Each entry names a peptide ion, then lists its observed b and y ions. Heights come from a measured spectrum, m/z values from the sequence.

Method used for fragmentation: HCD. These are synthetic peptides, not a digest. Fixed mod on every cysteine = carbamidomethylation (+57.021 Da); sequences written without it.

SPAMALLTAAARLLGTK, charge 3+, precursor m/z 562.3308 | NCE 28
[147.113,115] "y1"
[185.092,212] "b2"
[256.129,271] "b3"
[305.182,67] "y3"
[458.207,91] "b5"
[501.309,135] "y10(2+)"
[557.851,298] "y11(2+)"
[571.291,35] "b6"
[614.393,379] "y12(2+)"
[649.911,791] "y13(2+)"
[715.432,709] "y14(2+)"
[750.950,1000] "y15(2+)"
[758.488,52] "y7"
[799.477,66] "y16(2+)"
[829.525,62] "y8"
[900.562,57] "y9"
[1001.610,82] "y10"
[1114.694,47] "y11"

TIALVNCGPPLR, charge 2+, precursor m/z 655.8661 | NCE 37
[175.119,179] "y1"
[215.139,1000] "b2"
[286.176,836] "b3"
[288.203,20] "y2"
[385.256,89] "y3"
[399.260,101] "b4"
[407.205,14] "y7(2+)"
[482.309,290] "y4"
[539.330,356] "y5"
[699.361,302] "y6"
[813.404,942] "y7"
[912.472,801] "y8"
[1025.556,389] "y9"
[1096.593,962] "y10"

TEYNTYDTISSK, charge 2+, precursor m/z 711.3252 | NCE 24
[147.113,65] "y1"
[231.098,1000] "b2"
[234.145,67] "y2"
[321.177,202] "y3"
[394.161,163] "b3"
[434.261,45] "y4"
[508.204,69] "b4"
[535.309,71] "y5"
[596.280,205] "y10(2+)"
[609.251,44] "b5"
[650.336,276] "y6"
[660.801,21] "y11(2+)"
[813.399,282] "y7"
[914.447,234] "y8"
[1028.490,287] "y9"
[1191.553,470] "y10"

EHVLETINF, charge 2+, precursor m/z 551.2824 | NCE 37
[166.086,860] "y1"
[267.109,685] "b2"
[280.129,222] "y2"
[366.177,1000] "b3"
[479.261,278] "b4"
[608.304,309] "b5"
[709.352,364] "b6"
[822.436,86] "b7"

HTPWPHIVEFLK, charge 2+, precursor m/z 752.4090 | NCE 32
[147.113,143] "y1"
[239.114,1000] "b2"
[260.197,82] "y2"
[378.682,41] "b6(2+)"
[407.265,73] "y3"
[435.224,27] "b7(2+)"
[443.263,44] "y7(2+)"
[484.759,17] "b8(2+)"
[491.790,52] "y8(2+)"
[522.246,39] "b4"
[536.308,72] "y4"
[549.280,64] "b9(2+)"
[622.814,20] "b10(2+)"
[633.356,53] "y10(2+)"
[635.376,71] "y5"
[683.880,37] "y11(2+)"
[748.460,51] "y6"
[885.519,40] "y7"
[982.572,350] "y8"
[1097.553,18] "b9"
[1168.651,52] "y9"
[1265.704,401] "y10"

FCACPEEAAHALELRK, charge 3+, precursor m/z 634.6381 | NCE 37
[147.113,619] "y1"
[308.106,532] "b2"
[416.298,177] "y3"
[433.764,177] "y7(2+)"
[569.322,128] "y10(2+)"
[658.425,142] "y5"
[682.370,1000] "y12(2+)"
[729.462,232] "y6"
[762.385,177] "y13(2+)"
[866.521,355] "y7"
[937.558,228] "y8"
[1008.595,141] "y9"
[1137.637,191] "y10"
[1363.733,661] "y12"

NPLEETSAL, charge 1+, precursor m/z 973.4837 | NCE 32
[132.102,9] "y1"
[203.139,33] "y2"
[212.103,561] "b2"
[290.171,25] "y3"
[325.187,988] "b3"
[391.219,42] "y4"
[454.230,1000] "b4"
[583.272,725] "b5"
[684.320,298] "b6"
[771.352,71] "b7"
[842.389,72] "b8"
[859.441,103] "y8"

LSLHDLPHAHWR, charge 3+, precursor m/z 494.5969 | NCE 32
[175.119,554] "y1"
[201.123,379] "b2"
[249.632,134] "y3(2+)"
[285.151,192] "y4(2+)"
[353.680,270] "y5(2+)"
[361.198,245] "y2"
[402.207,617] "y6(2+)"
[458.749,217] "y7(2+)"
[498.257,554] "y3"
[516.262,398] "y8(2+)"
[566.293,174] "b5"
[569.294,638] "y4"
[584.792,1000] "y9(2+)"
[641.334,185] "y10(2+)"
[679.377,159] "b6"
[684.850,284] "y11(2+)"
[706.353,354] "y5"
[776.430,90] "b7"
[803.406,948] "y6"
[916.490,344] "y7"
[1031.517,375] "y8"

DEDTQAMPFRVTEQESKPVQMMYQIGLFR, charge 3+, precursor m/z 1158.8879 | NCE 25
[175.119,92] "y1"
[245.077,56] "b2"
[322.187,40] "y2"
[360.104,60] "b3"
[461.151,85] "b4"
[492.293,153] "y4"
[589.210,51] "b5"
[605.377,65] "y5"
[660.247,280] "b6"
[733.436,69] "y6"
[741.883,143] "y12(2+)"
[791.288,137] "b7"
[805.931,101] "y13(2+)"
[849.447,140] "y14(2+)"
[889.388,77] "b15(2+)"
[896.499,146] "y7"
[913.968,36] "y15(2+)"
[932.905,40] "b16(2+)"
[977.997,91] "y16(2+)"
[996.952,96] "b17(2+)"
[1027.539,174] "y8"
[1042.519,33] "y17(2+)"
[1045.478,70] "b18(2+)"
[1095.013,50] "b19(2+)"
[1142.577,45] "y19(2+)"
[1224.562,46] "b21(2+)"
[1286.638,219] "y10"
[1290.578,55] "b11"
[1342.688,195] "y22(2+)"
[1385.707,78] "y11"
[1391.626,51] "b12"
[1408.208,55] "y23(2+)"
[1435.643,69] "b24(2+)"
[1443.727,84] "y24(2+)"
[1482.760,1000] "y12"
[1492.185,39] "b25(2+)"
[1520.669,104] "b13"
[1520.696,104] "b26(2+)"
[1648.727,66] "b14"
[1777.770,105] "b15"
[1864.802,64] "b16"
[1992.897,30] "b17"